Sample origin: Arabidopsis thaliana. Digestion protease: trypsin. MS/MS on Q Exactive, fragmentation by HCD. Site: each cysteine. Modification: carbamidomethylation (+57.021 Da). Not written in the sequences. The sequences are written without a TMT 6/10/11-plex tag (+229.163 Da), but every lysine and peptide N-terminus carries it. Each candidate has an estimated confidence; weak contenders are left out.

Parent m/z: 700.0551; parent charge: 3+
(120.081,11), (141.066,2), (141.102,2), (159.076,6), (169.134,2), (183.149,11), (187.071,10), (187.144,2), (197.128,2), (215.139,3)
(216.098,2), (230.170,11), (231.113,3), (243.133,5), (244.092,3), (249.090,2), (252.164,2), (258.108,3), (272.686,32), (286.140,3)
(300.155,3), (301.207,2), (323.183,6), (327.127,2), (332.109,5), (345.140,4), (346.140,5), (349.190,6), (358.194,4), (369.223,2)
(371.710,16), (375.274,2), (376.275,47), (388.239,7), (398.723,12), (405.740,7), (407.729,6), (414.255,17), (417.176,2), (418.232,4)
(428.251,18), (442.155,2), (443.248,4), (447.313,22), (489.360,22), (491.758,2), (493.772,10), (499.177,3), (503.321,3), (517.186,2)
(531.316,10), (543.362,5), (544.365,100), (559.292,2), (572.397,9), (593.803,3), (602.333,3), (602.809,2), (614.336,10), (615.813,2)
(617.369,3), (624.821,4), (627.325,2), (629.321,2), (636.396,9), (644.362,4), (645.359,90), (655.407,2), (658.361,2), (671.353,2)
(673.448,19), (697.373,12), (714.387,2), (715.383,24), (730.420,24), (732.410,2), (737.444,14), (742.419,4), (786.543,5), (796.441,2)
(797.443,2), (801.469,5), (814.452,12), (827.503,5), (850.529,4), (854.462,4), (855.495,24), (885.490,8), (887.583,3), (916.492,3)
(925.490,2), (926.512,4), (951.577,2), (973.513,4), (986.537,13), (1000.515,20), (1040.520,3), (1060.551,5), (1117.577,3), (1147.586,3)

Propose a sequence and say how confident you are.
{"ASPETVADFTLTM(+15.99)LK": 0.99}

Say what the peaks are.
{"imm. F": 120.08, "cleaved tag": 230.17, "internal VAD": 286.14, "b1": 301.21, "y4^2": 369.22, "y1": 376.28, "b2": 388.24, "y2": 489.36, "y3-CH4SO": 572.40, "b4": 614.34, "y3": 636.40, "y4-CH4SO": 673.45, "b5-H2O": 697.37, "b5": 715.38, "y4": 737.44, "b6-H2O": 796.44, "b6-H2O+i": 797.44, "b6": 814.45, "y5": 850.53, "b7": 885.49, "y6-CH4SO": 887.58, "y6": 951.58, "b8": 1000.52, "b9": 1147.59}

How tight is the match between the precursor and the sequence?
That is an error of +0.1 ppm, since the calculated m/z is 700.0551.

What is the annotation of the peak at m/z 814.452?
That peak, m/z 814.452, is b6: the first 6 residues (ASPETV), charge 1+.

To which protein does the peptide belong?
Fructose-bisphosphate aldolase 3, chloroplastic (FBA3, Q9ZU52), residues 274 to 288; the same sequence is also encoded elsewhere (other genes: 1).